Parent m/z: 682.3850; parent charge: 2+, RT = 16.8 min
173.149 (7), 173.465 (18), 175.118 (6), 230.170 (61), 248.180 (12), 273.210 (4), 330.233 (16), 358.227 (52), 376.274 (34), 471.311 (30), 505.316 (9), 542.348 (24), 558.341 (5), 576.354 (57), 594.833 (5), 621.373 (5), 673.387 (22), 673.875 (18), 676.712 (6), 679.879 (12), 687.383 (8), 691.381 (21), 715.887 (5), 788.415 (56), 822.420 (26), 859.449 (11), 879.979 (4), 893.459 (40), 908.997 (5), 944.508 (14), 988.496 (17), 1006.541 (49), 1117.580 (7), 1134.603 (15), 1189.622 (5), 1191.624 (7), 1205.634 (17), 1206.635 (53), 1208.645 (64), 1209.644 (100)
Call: (tmt)-QLAMDAEK(tmt) 0.99
Theoretical neutral mass: 1362.7583 Da | Precursor error: -2.1 ppm | Bonds covered: 7 of 7 | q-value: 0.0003 | Protein match: Translocation protein SEC62 (CTHT_0038490, G0S8L3) | Location: 46-53 | Species: Chaetomium thermophilum | Precursor neutral mass: 1362.755 Da
Peak annotations: 376.274 y1; 505.316 y2; 576.354 y3; 691.381 y4; 822.420 y5; 893.459 y6; 1006.541 y7; 358.227 b1; 471.311 b2; 542.348 b3; 673.387 b4; 788.415 b5; 859.449 b6; 988.496 b7; 558.341 y3-H2O; 330.233 a1; 673.875 precursor-NH3^2+; 230.170 tag ion

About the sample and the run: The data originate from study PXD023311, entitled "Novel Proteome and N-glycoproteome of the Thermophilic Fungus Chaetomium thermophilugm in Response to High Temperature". Derived from Thermochaetoides thermophila. Experimental condition: strain: CGMCC 3.17990; material: mycelium; medium: CCM medium; time: 3 days growth; temperature: 30, 50 and 55 °C mixed in one TMT set; fraction: 12. Peptides were produced with trypsin as the protease. Precursors were fragmented using HCD; instrument: Q Exactive Plus.